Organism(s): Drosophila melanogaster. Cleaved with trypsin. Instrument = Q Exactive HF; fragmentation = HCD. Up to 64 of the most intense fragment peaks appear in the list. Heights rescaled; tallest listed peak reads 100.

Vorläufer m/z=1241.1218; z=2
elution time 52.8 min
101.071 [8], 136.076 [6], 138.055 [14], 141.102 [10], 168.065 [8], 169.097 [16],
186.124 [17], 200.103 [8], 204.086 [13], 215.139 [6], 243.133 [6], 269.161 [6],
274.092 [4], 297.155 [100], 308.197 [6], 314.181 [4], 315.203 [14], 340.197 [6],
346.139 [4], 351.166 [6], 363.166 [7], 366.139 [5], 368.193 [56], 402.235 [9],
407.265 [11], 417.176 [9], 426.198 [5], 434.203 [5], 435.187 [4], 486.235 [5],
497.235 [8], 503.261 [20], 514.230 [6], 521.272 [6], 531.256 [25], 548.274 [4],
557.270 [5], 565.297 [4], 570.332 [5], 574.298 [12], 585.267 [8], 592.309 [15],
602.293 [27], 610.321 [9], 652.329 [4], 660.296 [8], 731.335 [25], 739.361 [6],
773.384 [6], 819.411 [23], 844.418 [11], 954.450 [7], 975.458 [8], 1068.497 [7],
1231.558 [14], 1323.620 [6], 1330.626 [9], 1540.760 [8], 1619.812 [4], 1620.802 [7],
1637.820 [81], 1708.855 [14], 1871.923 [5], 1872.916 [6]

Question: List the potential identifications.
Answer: EIPAQAYAPPIVYNSQSSYSPAK, confident

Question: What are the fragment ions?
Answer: 315.203 [y3], 402.235 [y4], 565.297 [y5], 652.329 [y6], 739.361 [y7], 954.450 [y9], 1068.497 [y10], 1231.558 [y11], 1330.626 [y12], 1540.760 [y14], 1637.820 [y15], 819.411 [y15(2+)], 1708.855 [y16], 1871.923 [y17], 243.133 [b2], 610.321 [b6], 773.384 [b7], 844.418 [b8], 548.274 [y5-NH3], 1619.812 [y15-H2O], 1620.802 [y15-NH3], 521.272 [b5-H2O], 592.309 [b6-H2O], 215.139 [a2], 297.155 [internal PAQ], 308.197 [internal PPI], 363.166 [internal QAY], 368.193 [internal PAQA], 407.265 [internal PPIV], 434.203 [internal AQAY], 435.187 [internal SYSP], 531.256 [internal PAQAY], 570.332 [internal PPIVY], 602.293 [internal PAQAYA], 101.071 [imm Q], 136.076 [imm Y], 1872.916 [y17+i]

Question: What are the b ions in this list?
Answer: b2, b6, b7 and b8.

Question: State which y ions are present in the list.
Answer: y3, y4, y5, y6, y7, y9, y10, y11, y12, y14, y15, y16 and y17.

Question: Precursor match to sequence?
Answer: Theory gives m/z 1241.1185; the error is then +2.7 ppm.

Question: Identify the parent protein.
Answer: Vitelline membrane-like protein (Vml, A8JUV4), residues 48 to 70.